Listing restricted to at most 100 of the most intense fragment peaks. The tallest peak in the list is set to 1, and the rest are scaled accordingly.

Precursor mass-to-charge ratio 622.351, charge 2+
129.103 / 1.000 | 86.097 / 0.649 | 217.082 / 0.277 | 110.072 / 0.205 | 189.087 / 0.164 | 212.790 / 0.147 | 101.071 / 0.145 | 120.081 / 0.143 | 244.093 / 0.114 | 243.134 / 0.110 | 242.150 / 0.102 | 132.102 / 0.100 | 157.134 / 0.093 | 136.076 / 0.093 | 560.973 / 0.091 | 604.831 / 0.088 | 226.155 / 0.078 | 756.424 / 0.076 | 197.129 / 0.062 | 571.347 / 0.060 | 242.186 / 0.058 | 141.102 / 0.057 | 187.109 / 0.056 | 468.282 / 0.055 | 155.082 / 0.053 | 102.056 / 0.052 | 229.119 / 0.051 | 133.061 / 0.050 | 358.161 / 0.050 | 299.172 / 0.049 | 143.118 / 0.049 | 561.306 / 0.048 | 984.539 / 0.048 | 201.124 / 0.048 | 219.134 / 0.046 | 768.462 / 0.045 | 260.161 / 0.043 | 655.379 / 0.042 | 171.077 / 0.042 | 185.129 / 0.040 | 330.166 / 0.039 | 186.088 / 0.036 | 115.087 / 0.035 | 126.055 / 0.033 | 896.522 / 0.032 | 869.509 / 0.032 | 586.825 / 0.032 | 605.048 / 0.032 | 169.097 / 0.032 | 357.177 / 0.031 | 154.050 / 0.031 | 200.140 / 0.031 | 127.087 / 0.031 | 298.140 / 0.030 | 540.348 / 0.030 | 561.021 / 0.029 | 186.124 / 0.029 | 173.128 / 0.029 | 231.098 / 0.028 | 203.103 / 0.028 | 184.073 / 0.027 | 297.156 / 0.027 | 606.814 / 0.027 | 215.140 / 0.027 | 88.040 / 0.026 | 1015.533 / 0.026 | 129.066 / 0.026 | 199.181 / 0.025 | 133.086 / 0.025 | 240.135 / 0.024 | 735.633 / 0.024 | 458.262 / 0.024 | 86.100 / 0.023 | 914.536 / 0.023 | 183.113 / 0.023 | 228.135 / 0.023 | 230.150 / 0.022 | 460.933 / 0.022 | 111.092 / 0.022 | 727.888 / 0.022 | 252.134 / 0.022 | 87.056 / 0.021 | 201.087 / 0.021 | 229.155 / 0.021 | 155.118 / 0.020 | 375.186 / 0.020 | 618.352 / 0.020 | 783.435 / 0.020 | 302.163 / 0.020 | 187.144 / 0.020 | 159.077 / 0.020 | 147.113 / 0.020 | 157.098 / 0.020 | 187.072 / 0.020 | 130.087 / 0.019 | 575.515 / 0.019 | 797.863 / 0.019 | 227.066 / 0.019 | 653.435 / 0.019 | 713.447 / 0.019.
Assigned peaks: 132.10 y1; 260.16 y2; 375.19 y3; 914.54 y8; 217.08 b2; 330.17 b3; 458.26 b4; 571.35 b5; 756.42 b7; 869.51 b8; 984.54 b9; 242.15 y2-H2O; 243.13 y2-NH3; 357.18 y3-H2O; 358.16 y3-NH3; 896.52 y8-H2O; 189.09 a2; 299.17 int. IGQ; 86.10 L/I immonium; 88.04 D immonium; 101.07 Q immonium; 102.06 E immonium
Proposed peptide: SELKIGQIDQL
Reliability: confident, 99%
Formula: C54H94N14O19
Calculated monoisotopic mass: 1242.6820 Da
Explained intensity: 34%
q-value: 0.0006
Organism: Homo sapiens
Precursor neutral mass: 1242.687 Da
Residues whose order the peaks leave open: S1-E2, G6-Q7

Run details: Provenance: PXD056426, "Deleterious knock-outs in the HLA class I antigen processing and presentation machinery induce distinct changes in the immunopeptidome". Taxon: Homo sapiens. Digestion protocol: none (no protease). Instrument: Q Exactive HF, HCD.